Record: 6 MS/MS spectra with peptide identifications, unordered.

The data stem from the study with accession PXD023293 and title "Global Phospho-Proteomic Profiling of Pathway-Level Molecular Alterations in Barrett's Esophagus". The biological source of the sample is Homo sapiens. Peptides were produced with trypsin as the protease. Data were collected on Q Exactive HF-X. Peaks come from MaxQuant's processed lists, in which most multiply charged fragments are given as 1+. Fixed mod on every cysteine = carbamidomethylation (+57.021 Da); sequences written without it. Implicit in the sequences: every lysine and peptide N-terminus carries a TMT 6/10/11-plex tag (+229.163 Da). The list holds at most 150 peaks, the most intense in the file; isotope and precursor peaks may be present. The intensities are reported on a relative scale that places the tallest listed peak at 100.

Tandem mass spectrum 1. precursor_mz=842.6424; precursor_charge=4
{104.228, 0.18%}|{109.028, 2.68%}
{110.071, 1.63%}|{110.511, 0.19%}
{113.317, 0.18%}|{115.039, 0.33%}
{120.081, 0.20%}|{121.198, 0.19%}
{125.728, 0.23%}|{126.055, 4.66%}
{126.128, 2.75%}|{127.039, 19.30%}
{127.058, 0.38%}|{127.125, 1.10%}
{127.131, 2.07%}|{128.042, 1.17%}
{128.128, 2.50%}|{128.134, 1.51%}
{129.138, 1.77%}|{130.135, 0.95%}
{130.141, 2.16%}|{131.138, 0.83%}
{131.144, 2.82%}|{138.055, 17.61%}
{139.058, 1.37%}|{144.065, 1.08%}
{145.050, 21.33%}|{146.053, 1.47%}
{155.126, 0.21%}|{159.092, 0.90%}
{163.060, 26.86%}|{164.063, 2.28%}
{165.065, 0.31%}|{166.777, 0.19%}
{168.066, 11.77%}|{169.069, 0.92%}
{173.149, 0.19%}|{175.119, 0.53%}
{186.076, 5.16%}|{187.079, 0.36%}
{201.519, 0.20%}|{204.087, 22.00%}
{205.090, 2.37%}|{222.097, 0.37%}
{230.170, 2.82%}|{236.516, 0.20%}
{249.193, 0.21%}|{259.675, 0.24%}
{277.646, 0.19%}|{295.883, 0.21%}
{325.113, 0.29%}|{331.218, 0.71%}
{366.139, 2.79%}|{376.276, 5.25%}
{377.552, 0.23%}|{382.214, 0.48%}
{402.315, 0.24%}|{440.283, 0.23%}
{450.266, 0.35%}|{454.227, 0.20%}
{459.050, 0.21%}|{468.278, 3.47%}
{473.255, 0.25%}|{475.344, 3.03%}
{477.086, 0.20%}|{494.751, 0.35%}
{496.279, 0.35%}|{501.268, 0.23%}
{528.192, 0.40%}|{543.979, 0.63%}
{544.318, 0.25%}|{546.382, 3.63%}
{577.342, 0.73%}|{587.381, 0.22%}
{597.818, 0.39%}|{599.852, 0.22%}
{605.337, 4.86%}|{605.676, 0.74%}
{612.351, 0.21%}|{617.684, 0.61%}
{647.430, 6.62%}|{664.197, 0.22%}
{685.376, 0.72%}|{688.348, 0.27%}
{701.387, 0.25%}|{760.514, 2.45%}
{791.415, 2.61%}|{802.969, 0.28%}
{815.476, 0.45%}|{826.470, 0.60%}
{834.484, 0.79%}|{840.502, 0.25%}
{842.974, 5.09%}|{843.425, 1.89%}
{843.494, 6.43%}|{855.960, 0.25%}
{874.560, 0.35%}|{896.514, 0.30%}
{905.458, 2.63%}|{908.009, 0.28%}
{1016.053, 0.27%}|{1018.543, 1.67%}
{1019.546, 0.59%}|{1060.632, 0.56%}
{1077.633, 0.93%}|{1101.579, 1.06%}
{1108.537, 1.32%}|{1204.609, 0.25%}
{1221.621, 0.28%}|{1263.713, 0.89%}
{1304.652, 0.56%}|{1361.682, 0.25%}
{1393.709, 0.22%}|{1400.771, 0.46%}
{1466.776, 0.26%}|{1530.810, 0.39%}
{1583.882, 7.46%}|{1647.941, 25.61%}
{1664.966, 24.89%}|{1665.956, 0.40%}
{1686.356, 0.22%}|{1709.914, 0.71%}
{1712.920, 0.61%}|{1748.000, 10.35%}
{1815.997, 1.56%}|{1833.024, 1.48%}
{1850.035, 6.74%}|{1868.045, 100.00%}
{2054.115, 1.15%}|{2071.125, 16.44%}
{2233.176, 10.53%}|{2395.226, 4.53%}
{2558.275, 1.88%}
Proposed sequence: THHWN[Glycan:HexNAc2Hex8]ITAVK
Certainty: high
Next best: nothing close
Elemental formula: C135[13C]8H229N21[15N]2O68
Precursor mass error: +0.8 ppm
Matched intensity: 62%
Species: Homo sapiens
Measured neutral mass: 3366.540 Da
Interpreted peaks: 110.07 is Imm-H | 126.13 is reporter | 127.13 is reporter | 127.13 is reporter | 128.13 is reporter | 128.13 is reporter | 129.14 is reporter | 130.14 is reporter | 130.14 is reporter | 131.14 is reporter | 131.14 is reporter | 138.06 is oxonium HexNAc fragment | 139.06 is oxonium HexNAc fragment isotope | 144.07 is oxonium HexNAc fragment | 168.07 is oxonium HexNAc-2H2O | 169.07 is oxonium HexNAc-2H2O isotope | 186.08 is oxonium HexNAc-H2O | 187.08 is oxonium HexNAc-H2O isotope | 204.09 is oxonium HexNAc | 205.09 is oxonium HexNAc isotope | 230.17 is intact tag | 366.14 is oxonium HexHexNAc | 376.28 is y1 | 468.28 is b2 | 475.34 is y2 | 546.38 is y3 | 605.34 is b3 | 647.43 is y4 | 760.51 is y5 | 791.42 is b4 | 905.46 is b5 | 1018.54 is b6 | 1019.55 is b6 isotope | 1101.58 is b7-H2O | 1664.97 is Y0 | 1665.96 is Y0 isotope | 1868.05 is Y1 | 2071.13 is Y2 | 2233.18 is Y3 | 2395.23 is Y4

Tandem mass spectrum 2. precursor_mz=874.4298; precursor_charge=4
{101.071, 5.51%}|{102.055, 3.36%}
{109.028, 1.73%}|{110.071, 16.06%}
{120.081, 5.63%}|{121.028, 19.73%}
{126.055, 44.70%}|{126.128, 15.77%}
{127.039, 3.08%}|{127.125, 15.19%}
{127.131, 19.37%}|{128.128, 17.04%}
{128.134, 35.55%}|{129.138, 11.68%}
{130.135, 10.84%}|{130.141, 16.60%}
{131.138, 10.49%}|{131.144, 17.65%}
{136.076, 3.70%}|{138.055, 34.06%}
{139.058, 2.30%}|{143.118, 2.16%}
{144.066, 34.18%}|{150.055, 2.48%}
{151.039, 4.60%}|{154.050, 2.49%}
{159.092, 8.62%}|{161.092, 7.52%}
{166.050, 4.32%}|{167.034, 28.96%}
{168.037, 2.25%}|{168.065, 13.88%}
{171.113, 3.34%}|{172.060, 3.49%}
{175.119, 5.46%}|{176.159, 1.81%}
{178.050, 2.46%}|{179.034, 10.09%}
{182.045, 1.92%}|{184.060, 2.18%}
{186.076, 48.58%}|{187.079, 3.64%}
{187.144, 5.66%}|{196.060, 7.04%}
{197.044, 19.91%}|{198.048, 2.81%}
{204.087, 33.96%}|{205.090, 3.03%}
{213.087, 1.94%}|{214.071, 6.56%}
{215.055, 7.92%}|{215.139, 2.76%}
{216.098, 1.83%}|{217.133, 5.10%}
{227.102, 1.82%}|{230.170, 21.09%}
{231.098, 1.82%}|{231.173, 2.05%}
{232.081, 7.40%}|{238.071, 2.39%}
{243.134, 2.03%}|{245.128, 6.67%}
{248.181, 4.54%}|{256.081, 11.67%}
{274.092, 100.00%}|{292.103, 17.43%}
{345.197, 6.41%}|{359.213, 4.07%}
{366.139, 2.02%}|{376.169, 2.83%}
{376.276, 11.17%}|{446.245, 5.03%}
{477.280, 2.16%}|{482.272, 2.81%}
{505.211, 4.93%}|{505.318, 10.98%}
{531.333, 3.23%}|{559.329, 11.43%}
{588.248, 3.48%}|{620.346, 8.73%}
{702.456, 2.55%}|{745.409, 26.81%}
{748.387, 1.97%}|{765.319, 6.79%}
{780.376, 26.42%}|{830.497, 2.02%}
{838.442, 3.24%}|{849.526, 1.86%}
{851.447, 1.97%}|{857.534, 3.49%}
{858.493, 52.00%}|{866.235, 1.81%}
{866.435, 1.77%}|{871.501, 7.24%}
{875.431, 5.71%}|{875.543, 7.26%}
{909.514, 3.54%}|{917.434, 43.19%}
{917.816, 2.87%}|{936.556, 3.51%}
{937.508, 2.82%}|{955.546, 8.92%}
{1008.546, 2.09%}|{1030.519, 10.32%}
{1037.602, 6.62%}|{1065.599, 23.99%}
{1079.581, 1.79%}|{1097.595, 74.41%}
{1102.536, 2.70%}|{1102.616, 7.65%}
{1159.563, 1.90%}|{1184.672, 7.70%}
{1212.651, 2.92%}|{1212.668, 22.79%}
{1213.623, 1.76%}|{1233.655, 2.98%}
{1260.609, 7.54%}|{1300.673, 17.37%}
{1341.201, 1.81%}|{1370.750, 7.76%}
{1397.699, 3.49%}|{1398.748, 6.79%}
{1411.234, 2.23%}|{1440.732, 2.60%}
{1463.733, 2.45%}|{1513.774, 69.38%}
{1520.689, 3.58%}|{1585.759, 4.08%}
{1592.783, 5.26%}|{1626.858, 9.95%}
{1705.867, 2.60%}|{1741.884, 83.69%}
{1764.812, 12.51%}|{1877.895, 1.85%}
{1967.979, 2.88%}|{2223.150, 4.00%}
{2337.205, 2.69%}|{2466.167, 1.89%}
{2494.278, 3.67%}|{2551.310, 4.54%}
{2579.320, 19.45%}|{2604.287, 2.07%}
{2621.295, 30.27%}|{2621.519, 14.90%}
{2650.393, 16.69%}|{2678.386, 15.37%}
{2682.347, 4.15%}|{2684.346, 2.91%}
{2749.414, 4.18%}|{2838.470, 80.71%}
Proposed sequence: DKFSEFWDLDPEVRPTSAVAA, carrying O-linked sugar of composition HexNAc1Hex1NeuAc1 (+656.228 Da) at an undetermined site
Certainty: high
Next best: nothing close
Measured neutral mass: 3493.690 Da
Interpreted peaks: 102.06 is Imm-E | 120.08 is Imm-F | 126.13 is reporter | 127.13 is reporter | 127.13 is reporter | 128.13 is reporter | 128.13 is reporter | 129.14 is reporter | 130.14 is reporter | 130.14 is reporter | 131.14 is reporter | 131.14 is reporter | 138.06 is oxonium HexNAc fragment | 139.06 is oxonium HexNAc fragment isotope | 143.12 is int AV-CO | 144.07 is oxonium HexNAc fragment | 159.09 is Imm-W | 161.09 is y2 | 168.07 is oxonium HexNAc-2H2O | 171.11 is int AV | 186.08 is oxonium HexNAc-H2O | 187.08 is oxonium HexNAc-H2O isotope | 204.09 is oxonium HexNAc | 205.09 is oxonium HexNAc isotope | 213.09 is int DP | 227.10 is int PE | 230.17 is intact tag | 231.17 is intact tag isotope | 274.09 is oxonium NeuAc-H2O | 292.10 is oxonium NeuAc | 345.20 is b1 | 482.27 is int PEVR | 702.46 is b2 | 871.50 is y9 | 936.56 is b4 | 1037.60 is a5 | 1065.60 is b5 | 1097.60 is y11 | 1184.67 is a6 | 1212.67 is b6 | 1370.75 is a7 | 1398.75 is b7 | 1440.73 is y14 | 1513.77 is b8 | 1626.86 is b9 | 1741.88 is b10 | 1967.98 is b12 | 2223.15 is b14 | 2494.28 is y20 | 2551.31 is a18 | 2579.32 is b18 | 2650.39 is a19 | 2678.39 is b19 | 2749.41 is b20 | 2838.47 is Y0

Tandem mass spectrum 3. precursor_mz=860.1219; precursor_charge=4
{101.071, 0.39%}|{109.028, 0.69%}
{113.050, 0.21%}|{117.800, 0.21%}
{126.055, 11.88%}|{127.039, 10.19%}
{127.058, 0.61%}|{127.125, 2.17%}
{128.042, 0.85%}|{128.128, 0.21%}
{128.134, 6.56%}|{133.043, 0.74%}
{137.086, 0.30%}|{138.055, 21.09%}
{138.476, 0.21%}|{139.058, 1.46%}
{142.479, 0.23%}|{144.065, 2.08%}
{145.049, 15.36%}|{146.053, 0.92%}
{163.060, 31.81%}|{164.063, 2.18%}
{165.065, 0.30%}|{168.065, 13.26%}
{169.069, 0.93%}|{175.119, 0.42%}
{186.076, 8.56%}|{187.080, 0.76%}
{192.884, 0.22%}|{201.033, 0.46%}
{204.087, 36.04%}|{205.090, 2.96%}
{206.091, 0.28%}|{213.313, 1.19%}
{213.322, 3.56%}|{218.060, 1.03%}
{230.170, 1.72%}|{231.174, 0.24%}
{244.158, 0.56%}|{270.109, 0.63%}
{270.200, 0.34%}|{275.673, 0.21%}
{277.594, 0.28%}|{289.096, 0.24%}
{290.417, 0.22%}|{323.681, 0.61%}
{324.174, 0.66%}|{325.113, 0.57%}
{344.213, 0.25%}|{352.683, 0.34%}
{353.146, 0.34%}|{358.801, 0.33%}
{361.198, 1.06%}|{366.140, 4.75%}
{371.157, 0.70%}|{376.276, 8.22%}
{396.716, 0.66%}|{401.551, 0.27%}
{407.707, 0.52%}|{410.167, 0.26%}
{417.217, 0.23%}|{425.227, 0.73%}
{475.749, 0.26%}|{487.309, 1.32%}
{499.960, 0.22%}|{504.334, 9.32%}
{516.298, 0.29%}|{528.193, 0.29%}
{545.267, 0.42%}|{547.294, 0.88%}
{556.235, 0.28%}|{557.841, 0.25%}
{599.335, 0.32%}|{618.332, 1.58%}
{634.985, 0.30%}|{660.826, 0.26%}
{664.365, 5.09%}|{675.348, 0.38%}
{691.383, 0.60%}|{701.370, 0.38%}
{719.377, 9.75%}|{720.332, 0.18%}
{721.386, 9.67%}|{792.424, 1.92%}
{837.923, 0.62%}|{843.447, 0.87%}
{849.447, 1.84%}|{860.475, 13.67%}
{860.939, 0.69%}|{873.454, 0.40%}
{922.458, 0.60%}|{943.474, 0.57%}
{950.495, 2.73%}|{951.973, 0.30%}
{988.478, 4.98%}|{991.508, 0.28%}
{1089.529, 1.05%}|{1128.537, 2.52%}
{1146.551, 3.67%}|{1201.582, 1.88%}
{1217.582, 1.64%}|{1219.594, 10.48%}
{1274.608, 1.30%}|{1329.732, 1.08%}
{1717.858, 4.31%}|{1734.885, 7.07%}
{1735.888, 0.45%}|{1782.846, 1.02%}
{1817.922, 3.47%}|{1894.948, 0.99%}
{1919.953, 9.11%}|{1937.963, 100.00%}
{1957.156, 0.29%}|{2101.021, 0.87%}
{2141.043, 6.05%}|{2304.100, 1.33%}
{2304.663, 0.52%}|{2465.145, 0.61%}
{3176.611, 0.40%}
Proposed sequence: N[Glycan:HexNAc2Hex8]ATPGDTGAGCQK
Certainty: high
Next best: nothing close
Elemental formula: C129[13C]8H227N21[15N]2O75S
Precursor mass error: -0.0 ppm
Matched intensity: 63%
Species: Homo sapiens
Measured neutral mass: 3436.458 Da
Interpreted peaks: 101.07 is Imm-Q | 127.13 is reporter | 128.13 is reporter | 128.13 is reporter | 133.04 is Imm-C(cam) | 138.06 is oxonium HexNAc fragment | 139.06 is oxonium HexNAc fragment isotope | 144.07 is oxonium HexNAc fragment | 168.07 is oxonium HexNAc-2H2O | 169.07 is oxonium HexNAc-2H2O isotope | 186.08 is oxonium HexNAc-H2O | 187.08 is oxonium HexNAc-H2O isotope | 204.09 is oxonium HexNAc | 205.09 is oxonium HexNAc isotope | 206.09 is oxonium HexNAc 2nd isotope | 218.06 is int GC | 230.17 is intact tag | 231.17 is intact tag isotope | 270.11 is int PGD | 289.10 is int CQ | 361.20 is y4++ | 366.14 is oxonium HexHexNAc | 371.16 is int TPGD | 376.28 is y1 | 487.31 is y2-NH3 | 504.33 is y2 | 664.37 is y3 | 721.39 is y4 | 792.42 is y5 | 849.45 is y6 | 950.50 is y7 | 1201.58 is y10-H2O | 1219.59 is y10 | 1734.89 is Y0 | 1735.89 is Y0 isotope | 1937.96 is Y1 | 2141.04 is Y2

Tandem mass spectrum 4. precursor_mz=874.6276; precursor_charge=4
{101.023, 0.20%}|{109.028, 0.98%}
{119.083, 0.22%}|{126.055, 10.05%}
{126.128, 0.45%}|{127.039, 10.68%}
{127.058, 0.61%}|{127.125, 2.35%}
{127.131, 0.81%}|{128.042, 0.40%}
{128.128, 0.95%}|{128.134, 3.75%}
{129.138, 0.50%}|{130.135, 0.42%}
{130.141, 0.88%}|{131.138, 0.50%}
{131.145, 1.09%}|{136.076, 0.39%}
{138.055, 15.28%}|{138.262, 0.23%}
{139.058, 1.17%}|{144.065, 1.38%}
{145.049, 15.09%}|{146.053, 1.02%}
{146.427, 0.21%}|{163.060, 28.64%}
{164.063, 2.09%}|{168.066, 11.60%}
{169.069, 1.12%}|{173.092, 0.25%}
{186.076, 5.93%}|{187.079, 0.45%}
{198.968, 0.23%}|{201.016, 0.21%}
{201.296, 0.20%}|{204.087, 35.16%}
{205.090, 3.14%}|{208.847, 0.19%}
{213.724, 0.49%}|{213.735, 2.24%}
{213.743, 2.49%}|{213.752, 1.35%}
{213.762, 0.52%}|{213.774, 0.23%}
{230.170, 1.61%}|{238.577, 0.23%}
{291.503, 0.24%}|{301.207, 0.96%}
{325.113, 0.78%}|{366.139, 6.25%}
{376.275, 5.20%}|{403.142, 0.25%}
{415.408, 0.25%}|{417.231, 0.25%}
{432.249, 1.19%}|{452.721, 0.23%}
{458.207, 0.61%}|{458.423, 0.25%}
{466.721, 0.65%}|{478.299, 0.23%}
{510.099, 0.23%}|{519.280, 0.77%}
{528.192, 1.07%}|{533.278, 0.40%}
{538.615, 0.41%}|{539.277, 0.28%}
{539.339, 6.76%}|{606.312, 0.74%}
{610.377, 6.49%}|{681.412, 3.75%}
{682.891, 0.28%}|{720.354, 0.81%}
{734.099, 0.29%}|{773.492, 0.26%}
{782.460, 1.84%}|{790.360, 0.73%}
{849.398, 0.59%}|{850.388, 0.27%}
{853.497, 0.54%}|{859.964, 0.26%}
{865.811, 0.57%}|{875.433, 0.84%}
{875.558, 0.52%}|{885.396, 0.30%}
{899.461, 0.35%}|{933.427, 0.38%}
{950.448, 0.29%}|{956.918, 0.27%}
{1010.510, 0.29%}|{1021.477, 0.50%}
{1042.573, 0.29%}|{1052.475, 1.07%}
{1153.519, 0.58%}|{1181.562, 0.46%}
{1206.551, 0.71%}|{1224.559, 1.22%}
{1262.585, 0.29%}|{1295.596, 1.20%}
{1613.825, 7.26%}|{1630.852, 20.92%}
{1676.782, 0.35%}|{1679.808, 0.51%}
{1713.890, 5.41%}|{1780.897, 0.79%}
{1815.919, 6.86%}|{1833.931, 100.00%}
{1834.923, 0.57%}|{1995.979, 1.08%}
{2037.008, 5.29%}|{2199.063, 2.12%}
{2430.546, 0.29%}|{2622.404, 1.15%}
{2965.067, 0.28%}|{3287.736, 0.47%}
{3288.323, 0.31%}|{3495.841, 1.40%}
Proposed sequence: AMSSN[Glycan:HexNAc2Hex9]ETAAYK
Certainty: high
Next best: nothing close
Elemental formula: C134[13C]8H233N17[15N]2O78S
Precursor mass error: +1.0 ppm
Matched intensity: 66%
Species: Homo sapiens
Measured neutral mass: 3494.481 Da
Interpreted peaks: 126.13 is reporter | 127.13 is reporter | 127.13 is reporter | 128.13 is reporter | 128.13 is reporter | 129.14 is reporter | 130.14 is reporter | 130.14 is reporter | 131.14 is reporter | 131.15 is reporter | 138.06 is oxonium HexNAc fragment | 139.06 is oxonium HexNAc fragment isotope | 144.07 is oxonium HexNAc fragment | 168.07 is oxonium HexNAc-2H2O | 169.07 is oxonium HexNAc-2H2O isotope | 173.09 is int TA | 186.08 is oxonium HexNAc-H2O | 187.08 is oxonium HexNAc-H2O isotope | 204.09 is oxonium HexNAc | 205.09 is oxonium HexNAc isotope | 230.17 is intact tag | 366.14 is oxonium HexHexNAc | 376.28 is y1 | 432.25 is b2 | 528.19 is oxonium Hex2HexNAc | 539.34 is y2 | 610.38 is y3 | 681.41 is y4 | 782.46 is y5 | 1630.85 is Y0 | 1833.93 is Y1 | 1834.92 is Y1 isotope | 2037.01 is Y2 | 2199.06 is Y3

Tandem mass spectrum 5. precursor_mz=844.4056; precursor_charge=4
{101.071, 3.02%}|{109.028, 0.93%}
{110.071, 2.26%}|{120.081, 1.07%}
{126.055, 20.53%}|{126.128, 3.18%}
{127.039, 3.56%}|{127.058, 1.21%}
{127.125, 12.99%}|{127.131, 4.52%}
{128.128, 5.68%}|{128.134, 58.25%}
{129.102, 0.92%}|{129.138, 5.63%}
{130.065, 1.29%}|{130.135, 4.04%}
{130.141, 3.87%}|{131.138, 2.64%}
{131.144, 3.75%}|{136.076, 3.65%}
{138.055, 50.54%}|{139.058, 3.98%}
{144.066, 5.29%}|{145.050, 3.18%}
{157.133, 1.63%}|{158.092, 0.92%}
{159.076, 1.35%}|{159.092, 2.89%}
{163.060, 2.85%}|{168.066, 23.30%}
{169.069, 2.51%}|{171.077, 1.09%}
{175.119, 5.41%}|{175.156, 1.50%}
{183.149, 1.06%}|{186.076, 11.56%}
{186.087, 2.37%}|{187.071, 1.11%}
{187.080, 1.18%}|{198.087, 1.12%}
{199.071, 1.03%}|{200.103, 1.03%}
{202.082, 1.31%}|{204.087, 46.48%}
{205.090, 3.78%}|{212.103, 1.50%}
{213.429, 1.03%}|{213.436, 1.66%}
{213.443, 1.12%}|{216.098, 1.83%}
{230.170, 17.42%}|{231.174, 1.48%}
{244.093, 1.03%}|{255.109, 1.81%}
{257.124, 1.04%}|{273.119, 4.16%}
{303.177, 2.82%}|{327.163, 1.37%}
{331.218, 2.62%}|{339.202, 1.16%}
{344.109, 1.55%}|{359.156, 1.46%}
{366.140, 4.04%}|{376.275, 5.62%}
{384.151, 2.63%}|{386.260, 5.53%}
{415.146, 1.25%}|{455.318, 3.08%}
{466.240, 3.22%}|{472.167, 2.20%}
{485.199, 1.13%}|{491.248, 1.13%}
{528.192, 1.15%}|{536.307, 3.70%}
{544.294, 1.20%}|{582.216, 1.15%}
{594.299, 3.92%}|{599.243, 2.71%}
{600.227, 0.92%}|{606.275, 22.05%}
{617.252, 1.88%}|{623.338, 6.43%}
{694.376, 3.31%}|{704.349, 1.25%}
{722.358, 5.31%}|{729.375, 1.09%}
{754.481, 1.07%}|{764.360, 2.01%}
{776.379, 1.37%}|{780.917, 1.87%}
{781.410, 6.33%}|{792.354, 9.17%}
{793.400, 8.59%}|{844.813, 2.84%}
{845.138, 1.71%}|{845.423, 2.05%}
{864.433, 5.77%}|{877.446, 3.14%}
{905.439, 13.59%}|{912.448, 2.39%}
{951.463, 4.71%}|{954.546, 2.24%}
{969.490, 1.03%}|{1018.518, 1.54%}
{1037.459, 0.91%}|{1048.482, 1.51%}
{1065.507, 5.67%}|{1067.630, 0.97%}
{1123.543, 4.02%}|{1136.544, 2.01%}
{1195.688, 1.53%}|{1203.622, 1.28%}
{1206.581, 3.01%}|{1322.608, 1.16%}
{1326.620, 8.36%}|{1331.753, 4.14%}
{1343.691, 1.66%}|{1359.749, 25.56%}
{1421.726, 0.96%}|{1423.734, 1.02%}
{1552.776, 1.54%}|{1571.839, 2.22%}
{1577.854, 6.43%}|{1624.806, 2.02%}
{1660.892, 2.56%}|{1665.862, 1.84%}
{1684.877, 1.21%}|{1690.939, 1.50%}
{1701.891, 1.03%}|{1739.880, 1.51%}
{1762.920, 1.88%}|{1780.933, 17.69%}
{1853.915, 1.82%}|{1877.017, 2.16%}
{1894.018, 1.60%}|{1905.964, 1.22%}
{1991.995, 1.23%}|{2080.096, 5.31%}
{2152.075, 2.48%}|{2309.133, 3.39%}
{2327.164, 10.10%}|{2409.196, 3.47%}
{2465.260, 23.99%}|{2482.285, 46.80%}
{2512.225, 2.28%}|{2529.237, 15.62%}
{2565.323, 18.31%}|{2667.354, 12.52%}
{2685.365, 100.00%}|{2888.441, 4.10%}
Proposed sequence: TCDWLPKPN[Glycan:HexNAc2Hex3]MSASCK
Certainty: high
Next best: nothing close
Elemental formula: C133[13C]12H235N26[15N]3O55S3
Precursor mass error: -0.8 ppm
Matched intensity: 64%
Species: Homo sapiens
Measured neutral mass: 3373.593 Da
Interpreted peaks: 126.13 is reporter | 127.13 is reporter | 127.13 is reporter | 128.13 is reporter | 128.13 is reporter | 129.14 is reporter | 130.14 is reporter | 130.14 is reporter | 131.14 is reporter | 131.14 is reporter | 138.06 is oxonium HexNAc fragment | 139.06 is oxonium HexNAc fragment isotope | 144.07 is oxonium HexNAc fragment | 159.08 is int SA | 159.09 is Imm-W | 168.07 is oxonium HexNAc-2H2O | 169.07 is oxonium HexNAc-2H2O isotope | 186.08 is oxonium HexNAc-H2O | 187.08 is oxonium HexNAc-H2O isotope | 204.09 is oxonium HexNAc | 205.09 is oxonium HexNAc isotope | 212.10 is int PN | 230.17 is intact tag | 231.17 is intact tag isotope | 331.22 is b1 | 366.14 is oxonium HexHexNAc | 376.28 is y1 | 455.32 is int PK | 536.31 is y2 | 606.28 is b3 | 623.34 is y3 | 694.38 is y4 | 754.48 is int WLPK | 764.36 is a4 | 780.92 is y10-NH3++ | 781.41 is y5 | 792.35 is b4 | 877.45 is a5 | 905.44 is b5 | 912.45 is y6 | 1123.54 is y8 | 1331.75 is a7 | 1359.75 is b7 | 1577.85 is y10 | 1690.94 is y11 | 1877.02 is y12 | 2152.08 is y14 | 2482.29 is Y0 | 2685.37 is Y1 | 2888.44 is Y2

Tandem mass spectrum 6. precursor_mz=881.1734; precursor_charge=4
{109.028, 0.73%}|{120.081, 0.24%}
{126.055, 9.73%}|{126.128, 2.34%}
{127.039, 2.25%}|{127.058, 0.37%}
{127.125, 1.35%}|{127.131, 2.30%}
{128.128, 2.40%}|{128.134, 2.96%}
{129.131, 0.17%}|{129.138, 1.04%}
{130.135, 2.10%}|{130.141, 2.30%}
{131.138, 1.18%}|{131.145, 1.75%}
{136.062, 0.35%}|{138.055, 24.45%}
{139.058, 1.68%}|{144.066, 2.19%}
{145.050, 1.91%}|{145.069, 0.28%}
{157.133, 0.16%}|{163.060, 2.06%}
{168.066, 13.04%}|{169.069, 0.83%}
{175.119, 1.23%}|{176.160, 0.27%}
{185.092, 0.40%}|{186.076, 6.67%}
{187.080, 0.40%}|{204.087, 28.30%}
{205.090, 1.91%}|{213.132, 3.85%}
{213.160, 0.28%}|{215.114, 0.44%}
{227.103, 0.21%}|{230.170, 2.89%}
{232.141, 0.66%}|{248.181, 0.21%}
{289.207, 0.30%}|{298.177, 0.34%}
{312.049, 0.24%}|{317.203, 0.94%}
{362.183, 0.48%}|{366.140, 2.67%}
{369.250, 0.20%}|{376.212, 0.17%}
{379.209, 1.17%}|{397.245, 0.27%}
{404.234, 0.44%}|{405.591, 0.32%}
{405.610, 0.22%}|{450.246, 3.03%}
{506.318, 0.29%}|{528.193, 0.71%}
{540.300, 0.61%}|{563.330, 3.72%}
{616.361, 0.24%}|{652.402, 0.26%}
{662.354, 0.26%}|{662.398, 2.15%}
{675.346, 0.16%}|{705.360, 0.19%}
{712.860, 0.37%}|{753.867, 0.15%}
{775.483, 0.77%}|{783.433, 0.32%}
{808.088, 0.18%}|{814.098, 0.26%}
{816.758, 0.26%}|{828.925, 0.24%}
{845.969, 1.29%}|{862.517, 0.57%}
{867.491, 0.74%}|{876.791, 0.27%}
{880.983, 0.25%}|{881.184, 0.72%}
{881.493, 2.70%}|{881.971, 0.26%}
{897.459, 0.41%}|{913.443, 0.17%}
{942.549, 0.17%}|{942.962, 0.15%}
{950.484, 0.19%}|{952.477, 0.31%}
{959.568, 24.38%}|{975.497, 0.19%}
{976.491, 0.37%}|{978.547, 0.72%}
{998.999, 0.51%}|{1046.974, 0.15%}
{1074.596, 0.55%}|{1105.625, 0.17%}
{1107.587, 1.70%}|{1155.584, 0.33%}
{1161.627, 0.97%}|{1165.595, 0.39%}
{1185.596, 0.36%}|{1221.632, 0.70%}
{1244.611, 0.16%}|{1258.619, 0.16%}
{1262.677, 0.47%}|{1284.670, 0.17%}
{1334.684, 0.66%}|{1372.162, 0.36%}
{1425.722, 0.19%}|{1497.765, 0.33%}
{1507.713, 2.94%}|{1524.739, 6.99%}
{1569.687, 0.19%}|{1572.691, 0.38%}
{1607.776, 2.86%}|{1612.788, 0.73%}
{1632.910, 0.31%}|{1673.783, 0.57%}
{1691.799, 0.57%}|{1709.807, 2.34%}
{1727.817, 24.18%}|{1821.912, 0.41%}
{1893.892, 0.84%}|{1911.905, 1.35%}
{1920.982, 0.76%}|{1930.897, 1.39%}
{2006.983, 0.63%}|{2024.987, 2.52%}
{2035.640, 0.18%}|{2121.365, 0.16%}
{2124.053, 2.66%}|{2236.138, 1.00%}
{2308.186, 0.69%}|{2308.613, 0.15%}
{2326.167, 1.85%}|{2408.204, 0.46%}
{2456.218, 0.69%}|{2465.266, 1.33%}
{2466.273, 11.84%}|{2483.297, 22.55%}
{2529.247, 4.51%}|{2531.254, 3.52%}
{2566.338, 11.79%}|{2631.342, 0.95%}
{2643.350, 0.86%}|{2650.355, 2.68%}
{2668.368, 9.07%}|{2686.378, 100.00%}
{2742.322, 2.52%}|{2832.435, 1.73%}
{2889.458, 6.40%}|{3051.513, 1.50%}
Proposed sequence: SSCGKEN[Glycan:HexNAc2Hex3Fuc1]TSDPSLVIAFGR
Certainty: high
Next best: nothing close
Elemental formula: C140[13C]8H243N29[15N]2O64S
Precursor mass error: +0.1 ppm
Matched intensity: 66%
Species: Homo sapiens
Measured neutral mass: 3520.664 Da
Interpreted peaks: 126.13 is reporter | 127.13 is reporter | 127.13 is reporter | 128.13 is reporter | 128.13 is reporter | 129.13 is reporter | 129.14 is reporter | 130.14 is reporter | 130.14 is reporter | 131.14 is reporter | 131.15 is reporter | 138.06 is oxonium HexNAc fragment | 139.06 is oxonium HexNAc fragment isotope | 144.07 is oxonium HexNAc fragment | 145.07 is oxonium HexNAc fragment isotope | 168.07 is oxonium HexNAc-2H2O | 169.07 is oxonium HexNAc-2H2O isotope | 175.12 is y1 | 185.09 is int PS | 186.08 is oxonium HexNAc-H2O | 187.08 is oxonium HexNAc-H2O isotope | 204.09 is oxonium HexNAc | 205.09 is oxonium HexNAc isotope | 213.16 is int LV | 230.17 is intact tag | 298.18 is int PSL | 366.14 is oxonium HexHexNAc | 379.21 is y3 | 397.25 is int PSLV | 450.25 is y4 | 563.33 is y5 | 662.35 is int SCGK | 662.40 is y6 | 959.57 is y9 | 1107.59 is b6 | 1507.71 is b10-NH3 | 1524.74 is b10 | 2483.30 is Y0 | 2686.38 is Y1 | 2832.44 is Y1+Fuc | 2889.46 is Y2 | 3051.51 is Y3